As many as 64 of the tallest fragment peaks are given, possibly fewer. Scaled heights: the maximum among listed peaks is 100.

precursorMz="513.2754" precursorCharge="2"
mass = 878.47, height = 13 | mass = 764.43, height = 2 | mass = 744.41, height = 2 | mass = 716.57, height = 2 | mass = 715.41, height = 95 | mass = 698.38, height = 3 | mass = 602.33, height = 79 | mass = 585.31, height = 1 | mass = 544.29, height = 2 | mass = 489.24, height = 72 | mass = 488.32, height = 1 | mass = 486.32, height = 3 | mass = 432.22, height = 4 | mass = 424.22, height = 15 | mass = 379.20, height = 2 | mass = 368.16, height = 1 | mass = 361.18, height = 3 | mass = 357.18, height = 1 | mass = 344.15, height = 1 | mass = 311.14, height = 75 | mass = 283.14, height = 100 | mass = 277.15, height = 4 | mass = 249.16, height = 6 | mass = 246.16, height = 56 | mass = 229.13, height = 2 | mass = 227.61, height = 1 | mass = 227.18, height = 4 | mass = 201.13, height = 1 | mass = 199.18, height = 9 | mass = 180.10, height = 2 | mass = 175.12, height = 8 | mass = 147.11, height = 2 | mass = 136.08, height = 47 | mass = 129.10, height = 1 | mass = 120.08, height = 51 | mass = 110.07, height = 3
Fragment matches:
175.12 y1 +R
246.16 y2 +A
361.18 y3 +D
432.22 y4 +A
489.24 y5 +G
602.33 y6 +L
715.41 y7 +L
878.47 y8 +Y
311.14 b2 +FY
424.22 b3 +L
229.13 y2-NH3
344.15 y3-NH3
698.38 y7-NH3
283.14 a2
199.18 internal LL-CO
227.18 internal LL
249.16 internal YL-CO
277.15 internal YL
357.18 internal LGAD
120.08 Imm-F
136.08 Imm-Y
Best hit: FYLLGADAR
Confidence: 0.99
Mods: none
Chemical formula: C48H72N12O13
Theoretical neutral mass: 1024.5342 Da
Precursor mass error: +2.0 ppm
Intensity explained: 96%
Cleavages seen: 8 of 8
Protein's organism: Rattus norvegicus
Measured neutral mass: 1024.536 Da
Residues the ladder does not order: none

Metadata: The origin of the sample is Rattus norvegicus. Sample conditions: strain: BXH6 recombinant inbred; material: liver; genotype: wild type. The proteins were cleaved with trypsin. Mass spectrometer: Orbitrap Exploris 480. Fragmentation method: HCD.